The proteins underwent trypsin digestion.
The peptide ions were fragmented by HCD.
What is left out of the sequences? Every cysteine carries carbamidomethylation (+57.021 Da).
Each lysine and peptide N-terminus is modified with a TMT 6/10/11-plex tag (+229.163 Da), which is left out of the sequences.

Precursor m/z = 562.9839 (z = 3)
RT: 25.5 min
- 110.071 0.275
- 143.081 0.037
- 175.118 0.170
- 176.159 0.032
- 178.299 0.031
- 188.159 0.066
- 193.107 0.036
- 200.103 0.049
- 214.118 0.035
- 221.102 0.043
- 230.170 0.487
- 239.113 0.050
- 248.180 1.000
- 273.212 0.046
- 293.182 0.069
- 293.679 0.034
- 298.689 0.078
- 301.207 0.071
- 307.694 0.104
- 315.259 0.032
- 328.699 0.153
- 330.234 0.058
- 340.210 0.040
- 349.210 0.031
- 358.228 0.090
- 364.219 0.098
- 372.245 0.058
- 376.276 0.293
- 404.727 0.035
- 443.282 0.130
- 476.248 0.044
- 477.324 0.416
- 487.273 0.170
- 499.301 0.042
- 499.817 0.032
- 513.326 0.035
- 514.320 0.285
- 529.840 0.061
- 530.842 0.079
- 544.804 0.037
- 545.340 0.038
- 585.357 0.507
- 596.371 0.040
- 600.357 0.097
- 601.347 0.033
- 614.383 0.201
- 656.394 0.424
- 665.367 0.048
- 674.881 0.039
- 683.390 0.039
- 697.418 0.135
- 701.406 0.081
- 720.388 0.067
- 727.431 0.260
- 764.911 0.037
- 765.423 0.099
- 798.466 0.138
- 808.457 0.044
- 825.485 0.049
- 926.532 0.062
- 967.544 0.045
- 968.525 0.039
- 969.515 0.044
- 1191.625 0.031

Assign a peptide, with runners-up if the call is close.
AAAAAAAAQM[Oxidation]HTK
Posterior probability: 0.99
Alternatives: none

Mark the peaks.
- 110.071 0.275 [imm H]
- 143.081 0.037 [internal AA]
- 175.118 0.170 [unassigned]
- 176.159 0.032 [unassigned]
- 178.299 0.031 [unassigned]
- 188.159 0.066 [unassigned]
- 193.107 0.036 [unassigned]
- 200.103 0.049 [internal AQ]
- 214.118 0.035 [internal AAA]
- 221.102 0.043 [internal HT-H2O]
- 230.170 0.487 [whole tag]
- 239.113 0.050 [internal HT]
- 248.180 1.000 [unassigned]
- 273.212 0.046 [a1]
- 293.182 0.069 [unassigned]
- 293.679 0.034 [unassigned]
- 298.689 0.078 [y3-H2O++]
- 301.207 0.071 [b1]
- 307.694 0.104 [y3++]
- 315.259 0.032 [unassigned]
- 328.699 0.153 [unassigned]
- 330.234 0.058 [unassigned]
- 340.210 0.040 [unassigned]
- 349.210 0.031 [unassigned]
- 358.228 0.090 [unassigned]
- 364.219 0.098 [unassigned]
- 372.245 0.058 [b2]
- 376.276 0.293 [y1]
- 404.727 0.035 [unassigned]
- 443.282 0.130 [b3]
- 476.248 0.044 [unassigned]
- 477.324 0.416 [y2]
- 487.273 0.170 [unassigned]
- 499.301 0.042 [unassigned]
- 499.817 0.032 [unassigned]
- 513.326 0.035 [unassigned]
- 514.320 0.285 [b4]
- 529.840 0.061 [unassigned]
- 530.842 0.079 [unassigned]
- 544.804 0.037 [unassigned]
- 545.340 0.038 [unassigned]
- 585.357 0.507 [b5]
- 596.371 0.040 [y3-H2O]
- 600.357 0.097 [unassigned]
- 601.347 0.033 [unassigned]
- 614.383 0.201 [y3]
- 656.394 0.424 [b6]
- 665.367 0.048 [unassigned]
- 674.881 0.039 [unassigned]
- 683.390 0.039 [unassigned]
- 697.418 0.135 [y4-CH4SO]
- 701.406 0.081 [unassigned]
- 720.388 0.067 [unassigned]
- 727.431 0.260 [b7]
- 764.911 0.037 [unassigned]
- 765.423 0.099 [unassigned]
- 798.466 0.138 [b8]
- 808.457 0.044 [unassigned]
- 825.485 0.049 [unassigned]
- 926.532 0.062 [b9]
- 967.544 0.045 [unassigned]
- 968.525 0.039 [unassigned]
- 969.515 0.044 [unassigned]
- 1191.625 0.031 [unassigned]

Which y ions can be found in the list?
y1, y2 and y3.

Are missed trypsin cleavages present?
Zero missed sites.

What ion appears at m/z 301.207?
m/z 301.207 is assigned as b1, that is, the first residue (A), charge 1+.

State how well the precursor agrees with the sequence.
Expected m/z 562.9836; deviation +0.6 ppm.